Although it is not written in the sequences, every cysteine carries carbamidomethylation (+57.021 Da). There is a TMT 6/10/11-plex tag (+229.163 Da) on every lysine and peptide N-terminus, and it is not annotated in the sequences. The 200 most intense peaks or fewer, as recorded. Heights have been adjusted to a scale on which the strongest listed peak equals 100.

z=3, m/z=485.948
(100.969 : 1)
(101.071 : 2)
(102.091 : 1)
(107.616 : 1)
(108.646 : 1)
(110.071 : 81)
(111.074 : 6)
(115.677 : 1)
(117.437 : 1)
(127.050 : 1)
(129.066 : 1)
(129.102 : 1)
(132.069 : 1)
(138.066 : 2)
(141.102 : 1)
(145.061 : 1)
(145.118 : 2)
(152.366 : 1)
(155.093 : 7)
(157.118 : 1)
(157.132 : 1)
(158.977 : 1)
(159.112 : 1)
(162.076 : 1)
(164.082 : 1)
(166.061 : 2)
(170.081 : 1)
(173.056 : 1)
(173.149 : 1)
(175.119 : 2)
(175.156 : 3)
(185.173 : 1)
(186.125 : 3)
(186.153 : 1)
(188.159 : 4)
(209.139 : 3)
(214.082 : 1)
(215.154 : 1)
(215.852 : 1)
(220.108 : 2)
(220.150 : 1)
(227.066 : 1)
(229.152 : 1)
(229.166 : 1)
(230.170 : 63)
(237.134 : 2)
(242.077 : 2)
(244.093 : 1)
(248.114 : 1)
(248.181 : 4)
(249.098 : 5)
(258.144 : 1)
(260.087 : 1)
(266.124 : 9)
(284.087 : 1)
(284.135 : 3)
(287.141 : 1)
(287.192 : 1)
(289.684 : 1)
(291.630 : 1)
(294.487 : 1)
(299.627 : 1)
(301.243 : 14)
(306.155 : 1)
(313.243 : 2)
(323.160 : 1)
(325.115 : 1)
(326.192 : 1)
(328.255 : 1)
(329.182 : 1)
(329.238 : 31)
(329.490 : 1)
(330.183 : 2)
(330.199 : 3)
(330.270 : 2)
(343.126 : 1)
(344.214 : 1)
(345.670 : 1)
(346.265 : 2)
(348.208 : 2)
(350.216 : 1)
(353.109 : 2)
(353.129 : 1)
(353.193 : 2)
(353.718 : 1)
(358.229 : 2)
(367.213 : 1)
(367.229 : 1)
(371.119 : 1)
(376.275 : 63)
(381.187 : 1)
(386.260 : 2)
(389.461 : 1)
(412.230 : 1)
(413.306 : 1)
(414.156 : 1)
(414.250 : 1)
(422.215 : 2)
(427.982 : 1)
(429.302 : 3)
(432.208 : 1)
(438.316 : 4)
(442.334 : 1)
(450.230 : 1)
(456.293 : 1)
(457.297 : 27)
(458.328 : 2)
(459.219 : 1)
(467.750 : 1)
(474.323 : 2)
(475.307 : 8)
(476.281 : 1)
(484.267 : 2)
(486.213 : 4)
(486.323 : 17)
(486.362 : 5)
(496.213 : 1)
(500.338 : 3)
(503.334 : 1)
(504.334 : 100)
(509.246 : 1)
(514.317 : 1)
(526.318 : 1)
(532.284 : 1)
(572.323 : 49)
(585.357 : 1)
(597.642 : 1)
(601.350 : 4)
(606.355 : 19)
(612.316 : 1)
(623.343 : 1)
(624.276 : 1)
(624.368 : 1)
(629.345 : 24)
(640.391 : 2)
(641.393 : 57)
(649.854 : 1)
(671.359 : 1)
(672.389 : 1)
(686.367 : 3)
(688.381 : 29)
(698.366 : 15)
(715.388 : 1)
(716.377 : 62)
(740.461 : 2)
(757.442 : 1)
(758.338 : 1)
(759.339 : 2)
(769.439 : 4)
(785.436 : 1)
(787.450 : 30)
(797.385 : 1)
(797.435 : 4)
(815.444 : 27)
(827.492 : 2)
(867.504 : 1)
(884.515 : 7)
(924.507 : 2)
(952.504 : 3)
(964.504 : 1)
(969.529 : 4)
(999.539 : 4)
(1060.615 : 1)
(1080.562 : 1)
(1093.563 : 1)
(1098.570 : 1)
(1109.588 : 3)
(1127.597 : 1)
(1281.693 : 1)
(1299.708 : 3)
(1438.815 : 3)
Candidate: VQN(deam)GSVHQK (prob. 0.99)
PTMs: deamidation on N3
Elemental formula: C57[13C]8H108N16[15N]2O19
Calculated mass: 1454.8247 Da
Intensity explained: 79%
Bond coverage: 8 of 8
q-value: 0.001
Source protein: YTH domain-containing family protein 2 (Ythdf2, Q91YT7)
Position in protein: 18-26
Peak assignments:
y1 376.275
y2 504.334
y3 641.393
y4 740.461
y5 827.492
y5^2 414.250
y6 884.515
y7 999.539
y8 1127.597
b1 329.238
b2 457.297
b3 572.323
b4 629.345
b5 716.377
b6 815.444
b7 952.504
b8 1080.562
y2-18 486.323
y3-17 624.368
y8-18 1109.588
b4-17 612.316
b5-18 698.366
b6-18 797.435
b7-18^2 467.750
a1 301.243
a2 429.302
a4 601.350
a5 688.381
a6 787.450
a7 924.507
internal GS-18 127.050
internal GS 145.061
internal N(deam)G 173.056
internal VH-28 209.139
internal VH 237.134
internal N(deam)GS-18 242.077
internal QN(deam) 244.093
internal N(deam)GS 260.087
internal HQ 266.124
internal GSVH 381.187
imm Q 101.071
imm H 110.071
intact tag 230.170
imm H+i 111.074

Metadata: The sample originates from Mus musculus. The sample: strain: C57BL/6J; genotype: wild type. Proteins were digested with trypsin. Instrument used: Orbitrap Fusion Lumos.